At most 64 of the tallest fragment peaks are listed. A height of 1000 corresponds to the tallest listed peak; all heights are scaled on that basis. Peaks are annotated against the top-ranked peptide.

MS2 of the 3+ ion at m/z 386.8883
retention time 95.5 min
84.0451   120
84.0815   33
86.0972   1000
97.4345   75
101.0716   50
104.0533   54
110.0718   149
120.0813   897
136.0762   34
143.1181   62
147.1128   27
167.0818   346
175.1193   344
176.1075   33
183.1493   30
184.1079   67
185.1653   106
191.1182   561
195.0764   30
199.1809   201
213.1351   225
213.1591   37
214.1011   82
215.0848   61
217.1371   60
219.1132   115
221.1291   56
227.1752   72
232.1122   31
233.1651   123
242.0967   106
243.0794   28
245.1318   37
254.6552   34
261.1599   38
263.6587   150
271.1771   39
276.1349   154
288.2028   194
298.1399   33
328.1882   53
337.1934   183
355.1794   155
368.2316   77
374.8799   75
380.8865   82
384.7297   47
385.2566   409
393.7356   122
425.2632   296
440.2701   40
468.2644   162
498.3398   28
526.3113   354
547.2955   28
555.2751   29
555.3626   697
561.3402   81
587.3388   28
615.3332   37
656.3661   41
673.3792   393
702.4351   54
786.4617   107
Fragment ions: y1 (175.12) | y2 (288.20) | y3 (425.26) | y3^2 (213.14) | y4 (526.31) | y4^2 (263.66) | y5 (673.38) | y5^2 (337.19) | y6 (786.46) | y6^2 (393.74) | y2-17 (271.18) | y4-18^2 (254.66) | y5-18^2 (328.19) | y6-18^2 (384.73) | b2-18 (242.10) | b2-17 (243.08) | b3-18 (355.18) | b4-18 (468.26) | b5-18 (615.33) | a1 (101.07) | a2 (232.11) | parent-18^3 (380.89) | internal LL-28 (199.18) | internal ML-28 (217.14) | internal LL (227.18) | internal LF-28 (233.17) | internal ML (245.13) | internal LF (261.16) | imm Q-17 (84.05) | imm L/I (86.10) | imm M (104.05) | imm H (110.07) | imm F (120.08)
Interpretation: QMLLFTHIR [high, 99%]
Calculated mass: 1157.6379 Da
Precursor error: +4.4 ppm
Explained intensity: 63%
Bonds covered: 6 of 8
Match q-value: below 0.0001
Protein's organism: Mus musculus

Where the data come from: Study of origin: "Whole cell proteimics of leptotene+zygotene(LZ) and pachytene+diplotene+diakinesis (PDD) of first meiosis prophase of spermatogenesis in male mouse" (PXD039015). The sample was sourced from Mus musculus. Cleaved with trypsin. Spectra were recorded on Q Exactive Plus using HCD fragmentation.